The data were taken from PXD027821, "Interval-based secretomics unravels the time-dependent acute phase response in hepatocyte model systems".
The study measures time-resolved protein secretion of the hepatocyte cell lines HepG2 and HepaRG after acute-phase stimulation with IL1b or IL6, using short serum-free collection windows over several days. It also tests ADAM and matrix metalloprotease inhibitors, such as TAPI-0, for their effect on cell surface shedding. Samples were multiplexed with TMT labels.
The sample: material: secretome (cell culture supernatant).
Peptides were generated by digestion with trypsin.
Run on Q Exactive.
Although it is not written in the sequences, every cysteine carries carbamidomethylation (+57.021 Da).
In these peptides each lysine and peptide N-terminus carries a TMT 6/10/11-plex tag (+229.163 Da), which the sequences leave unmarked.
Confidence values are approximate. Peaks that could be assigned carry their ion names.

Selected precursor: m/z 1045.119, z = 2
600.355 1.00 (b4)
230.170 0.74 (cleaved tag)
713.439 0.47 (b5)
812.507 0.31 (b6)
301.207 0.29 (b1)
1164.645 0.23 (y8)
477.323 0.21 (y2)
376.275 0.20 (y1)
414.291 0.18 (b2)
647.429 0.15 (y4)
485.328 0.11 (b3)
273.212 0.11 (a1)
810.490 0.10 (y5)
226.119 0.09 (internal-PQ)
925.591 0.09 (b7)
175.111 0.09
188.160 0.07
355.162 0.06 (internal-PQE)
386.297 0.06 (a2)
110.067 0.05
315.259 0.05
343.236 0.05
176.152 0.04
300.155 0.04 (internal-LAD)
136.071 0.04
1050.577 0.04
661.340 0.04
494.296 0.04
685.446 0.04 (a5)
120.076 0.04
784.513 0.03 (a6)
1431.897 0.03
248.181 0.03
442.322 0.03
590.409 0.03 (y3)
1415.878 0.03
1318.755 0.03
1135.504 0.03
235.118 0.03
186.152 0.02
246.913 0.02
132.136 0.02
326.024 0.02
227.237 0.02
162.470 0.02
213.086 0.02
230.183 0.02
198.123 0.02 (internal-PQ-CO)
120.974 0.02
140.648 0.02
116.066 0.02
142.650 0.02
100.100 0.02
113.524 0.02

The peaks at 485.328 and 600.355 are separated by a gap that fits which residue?
The gap is 115.027, which matches aspartate (D), residue mass 115.027.

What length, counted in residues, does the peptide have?
Peptide length = 15 residues.

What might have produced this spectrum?
ALADIVIPQEYGITK, secure

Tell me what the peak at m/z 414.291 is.
The peak at m/z 414.291 is b2: the first 2 residues (AL), charge 1+.

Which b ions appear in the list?
b1, b2, b3, b4, b5, b6 and b7.

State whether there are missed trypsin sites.
None present.

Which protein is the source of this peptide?
Inositol hexakisphosphate and diphosphoinositol-pentakisphosphate kinase 2 (PPIP5K2, O43314), residues 754 to 768.